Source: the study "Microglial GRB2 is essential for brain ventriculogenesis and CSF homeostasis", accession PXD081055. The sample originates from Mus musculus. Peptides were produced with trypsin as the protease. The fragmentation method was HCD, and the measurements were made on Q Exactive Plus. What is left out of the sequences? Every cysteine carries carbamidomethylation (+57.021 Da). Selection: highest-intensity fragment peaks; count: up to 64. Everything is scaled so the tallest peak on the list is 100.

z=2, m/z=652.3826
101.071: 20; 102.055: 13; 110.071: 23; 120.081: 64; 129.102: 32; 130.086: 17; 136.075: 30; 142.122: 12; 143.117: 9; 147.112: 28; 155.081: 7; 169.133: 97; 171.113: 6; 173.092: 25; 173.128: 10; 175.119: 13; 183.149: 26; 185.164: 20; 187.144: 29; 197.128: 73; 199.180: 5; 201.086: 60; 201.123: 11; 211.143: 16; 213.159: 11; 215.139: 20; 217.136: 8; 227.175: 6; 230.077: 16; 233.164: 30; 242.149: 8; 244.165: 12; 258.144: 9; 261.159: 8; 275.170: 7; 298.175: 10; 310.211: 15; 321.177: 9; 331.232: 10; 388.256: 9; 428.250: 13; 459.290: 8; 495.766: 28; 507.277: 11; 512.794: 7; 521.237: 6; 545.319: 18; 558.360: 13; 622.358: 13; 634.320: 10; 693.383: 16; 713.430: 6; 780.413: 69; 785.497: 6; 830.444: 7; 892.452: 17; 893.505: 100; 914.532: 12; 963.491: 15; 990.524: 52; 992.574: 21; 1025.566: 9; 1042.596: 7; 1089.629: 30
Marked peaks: {"147.112": "y1+", "331.232": "y3+", "459.290": "y4+", "622.358": "y5+", "893.505": "y8+", "992.574": "y9+", "1089.629": "y10+", "545.319": "y10++", "215.139": "b2+", "129.102": "y1-H2O+", "130.086": "y1-NH3+", "197.128": "b2-H2O+", "187.144": "a2+", "298.175": "int. TPV", "310.211": "int. PVL", "101.071": "immonium Q", "136.075": "immonium Y"}
Peptide call: ITPVLSAYQALK (confident)
Mass error: -3.1 ppm; Backbone bonds with an ion: 7 of 11; From protein: Tripartite motif-containing protein 46 (Trim46, Q7TNM2); Residues: 260-271